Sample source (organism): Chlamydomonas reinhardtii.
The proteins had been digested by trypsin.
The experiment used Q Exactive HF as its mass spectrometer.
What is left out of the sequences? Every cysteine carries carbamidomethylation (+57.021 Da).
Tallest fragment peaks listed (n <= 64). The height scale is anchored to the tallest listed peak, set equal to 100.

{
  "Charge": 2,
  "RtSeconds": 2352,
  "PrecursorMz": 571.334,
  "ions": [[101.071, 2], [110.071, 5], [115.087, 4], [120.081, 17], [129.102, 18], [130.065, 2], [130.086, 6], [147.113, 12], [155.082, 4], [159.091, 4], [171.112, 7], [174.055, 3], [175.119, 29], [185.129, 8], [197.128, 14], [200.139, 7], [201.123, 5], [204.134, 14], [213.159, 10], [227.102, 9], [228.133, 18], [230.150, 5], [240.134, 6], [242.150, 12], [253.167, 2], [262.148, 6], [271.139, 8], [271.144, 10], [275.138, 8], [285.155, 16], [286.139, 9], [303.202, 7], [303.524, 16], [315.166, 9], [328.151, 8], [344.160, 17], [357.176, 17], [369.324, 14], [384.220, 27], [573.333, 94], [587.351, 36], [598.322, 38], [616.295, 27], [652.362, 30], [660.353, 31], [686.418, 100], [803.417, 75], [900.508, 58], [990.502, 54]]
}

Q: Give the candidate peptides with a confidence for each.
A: AAVDVVGNLVGK 0.99

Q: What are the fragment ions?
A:
a2+ 115.087
y1-H2O+ 129.102
y1-NH3+ 130.086
y1+ 147.113
y2+ 204.134
b3+ 242.150
internal-VGN 271.139
internal-GNL 285.155
internal-AVD 286.139
y3+ 303.202
b4+ 357.176
y6+ 587.351
y7+ 686.418
y9+ 900.508

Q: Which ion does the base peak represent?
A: Ion y7+ is the peak at m/z 686.418: the last 7 residues (VGNLVGK), charge 1+.

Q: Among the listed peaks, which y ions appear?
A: y1, y2, y3, y6, y7 and y9.